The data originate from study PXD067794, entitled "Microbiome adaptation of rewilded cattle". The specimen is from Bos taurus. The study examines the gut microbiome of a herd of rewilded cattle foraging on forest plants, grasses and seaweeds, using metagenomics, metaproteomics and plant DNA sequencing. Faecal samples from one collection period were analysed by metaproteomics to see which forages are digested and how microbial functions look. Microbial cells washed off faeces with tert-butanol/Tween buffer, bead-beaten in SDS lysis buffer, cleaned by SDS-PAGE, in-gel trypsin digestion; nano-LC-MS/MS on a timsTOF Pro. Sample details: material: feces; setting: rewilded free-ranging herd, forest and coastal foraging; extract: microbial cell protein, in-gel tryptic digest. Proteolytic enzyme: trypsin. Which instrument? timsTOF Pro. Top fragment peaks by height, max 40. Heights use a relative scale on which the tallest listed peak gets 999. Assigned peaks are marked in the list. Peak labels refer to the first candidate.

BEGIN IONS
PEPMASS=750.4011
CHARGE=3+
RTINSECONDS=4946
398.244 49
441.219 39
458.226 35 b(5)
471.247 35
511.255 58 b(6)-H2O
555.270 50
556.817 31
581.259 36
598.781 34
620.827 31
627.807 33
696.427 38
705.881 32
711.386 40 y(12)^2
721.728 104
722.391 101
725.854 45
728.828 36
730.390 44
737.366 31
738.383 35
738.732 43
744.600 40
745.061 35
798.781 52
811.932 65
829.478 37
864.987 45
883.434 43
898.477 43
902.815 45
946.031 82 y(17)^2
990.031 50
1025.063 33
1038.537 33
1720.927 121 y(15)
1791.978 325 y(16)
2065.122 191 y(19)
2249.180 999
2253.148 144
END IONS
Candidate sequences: {"SPSSVAVAELVAM(ox)FLEGLKER": "90%"}
Modifications: oxidation on M13; Molecular formula: C99H165N25O32S; Calculated monoisotopic mass: 2248.1773 Da; Matched intensity: 25%; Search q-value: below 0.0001; Protein: Unconventional myosin-VIIb (MYO7B, A0AAA9T0J5); Location: 1506-1526; Species: Bos taurus; Precursor neutral mass: 2248.181 Da